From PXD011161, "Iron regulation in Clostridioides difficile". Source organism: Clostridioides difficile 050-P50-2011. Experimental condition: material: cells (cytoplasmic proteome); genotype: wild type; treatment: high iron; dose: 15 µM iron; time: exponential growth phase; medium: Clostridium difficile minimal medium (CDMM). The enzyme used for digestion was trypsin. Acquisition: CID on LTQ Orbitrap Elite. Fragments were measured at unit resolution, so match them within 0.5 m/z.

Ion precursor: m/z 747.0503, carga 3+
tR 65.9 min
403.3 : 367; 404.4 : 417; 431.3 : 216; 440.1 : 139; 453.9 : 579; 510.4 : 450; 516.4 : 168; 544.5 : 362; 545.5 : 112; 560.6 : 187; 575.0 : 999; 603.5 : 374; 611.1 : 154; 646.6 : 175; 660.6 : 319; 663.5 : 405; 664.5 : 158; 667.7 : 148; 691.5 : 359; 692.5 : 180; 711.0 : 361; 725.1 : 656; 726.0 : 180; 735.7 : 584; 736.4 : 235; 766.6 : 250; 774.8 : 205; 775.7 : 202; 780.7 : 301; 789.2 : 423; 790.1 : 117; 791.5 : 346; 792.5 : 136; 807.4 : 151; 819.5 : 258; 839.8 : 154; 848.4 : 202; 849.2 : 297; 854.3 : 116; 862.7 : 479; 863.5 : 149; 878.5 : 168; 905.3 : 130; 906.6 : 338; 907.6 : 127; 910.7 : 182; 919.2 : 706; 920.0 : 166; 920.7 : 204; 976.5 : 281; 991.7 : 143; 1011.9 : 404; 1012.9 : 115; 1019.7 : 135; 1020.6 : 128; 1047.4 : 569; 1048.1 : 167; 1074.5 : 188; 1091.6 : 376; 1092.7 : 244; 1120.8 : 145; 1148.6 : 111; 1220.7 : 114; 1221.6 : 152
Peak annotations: 791.5 (y_7), 878.5 (y_8 +S), 807.4 (b_8), 725.1 (b_14++), 1047.4 (b_20++), 1074.5 (b_11-H2O), 792.5 (y_7 isotope)
Potential peptides:
  IATLSYGTEVGRISENGGWTK (prob. 90%)
Modified residues: none
Mass error: +0.5 ppm
Source protein: Cell wall hydrolase phosphatase-associated protein (pgdS_2, A0AAX3GXG6)
Location: 215-235
Species: Clostridioides difficile
Measured neutral mass: 2238.129 Da